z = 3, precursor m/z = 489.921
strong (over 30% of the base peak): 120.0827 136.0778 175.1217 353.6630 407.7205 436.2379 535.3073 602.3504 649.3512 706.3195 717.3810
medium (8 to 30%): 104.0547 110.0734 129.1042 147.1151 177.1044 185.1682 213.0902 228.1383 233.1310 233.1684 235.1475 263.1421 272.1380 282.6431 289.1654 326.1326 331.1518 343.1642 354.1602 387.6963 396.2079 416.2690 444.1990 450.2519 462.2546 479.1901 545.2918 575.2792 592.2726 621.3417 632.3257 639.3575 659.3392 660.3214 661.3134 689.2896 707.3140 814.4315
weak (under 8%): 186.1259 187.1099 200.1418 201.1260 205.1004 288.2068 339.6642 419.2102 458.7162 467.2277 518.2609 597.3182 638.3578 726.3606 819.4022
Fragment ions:
| m/z | ion |
|---|---|
| 175.1217 | y(1) |
| 289.1654 | y(2) |
| 436.2379 | y(3) |
| 535.3073 | y(4) |
| 649.3512 | y(5) |
| 479.1901 | b(4) |
| 592.2726 | b(5) |
| 706.3195 | b(6) |
| 353.6630 | b(6)²⁺ |
| 819.4022 | b(7) |
| 467.2277 | b(8)²⁺ |
| 272.1380 | y(2)-NH3 |
| 419.2102 | y(3)-NH3 |
| 632.3257 | y(5)-NH3 |
| 689.2896 | b(6)-NH3 |
| 458.7162 | b(8)-NH3²⁺ |
| 200.1418 | internal LN-CO |
| 228.1383 | internal LN |
| 104.0547 | immonium M |
| 110.0734 | immonium H |
| 120.0827 | immonium F |
Matches:
- M(ox)GHHLNINVFNR, probable
Modifications: oxidation on M1
Calculated monoisotopic mass: 1466.7201 Da
Backbone bonds with an ion: 8 of 11
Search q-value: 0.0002
Residues whose order the peaks leave open: M1-H4

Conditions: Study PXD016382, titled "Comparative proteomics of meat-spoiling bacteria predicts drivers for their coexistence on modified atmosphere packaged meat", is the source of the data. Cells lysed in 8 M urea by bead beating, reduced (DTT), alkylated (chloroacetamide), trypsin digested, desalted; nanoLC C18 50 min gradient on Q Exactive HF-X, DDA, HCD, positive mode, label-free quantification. Sample details: material: bacterial cells; medium: meat simulation medium; time: exponential growth phase. Cleaved with trypsin. Instrument used: Q Exactive HF-X. Fragmentation used: HCD.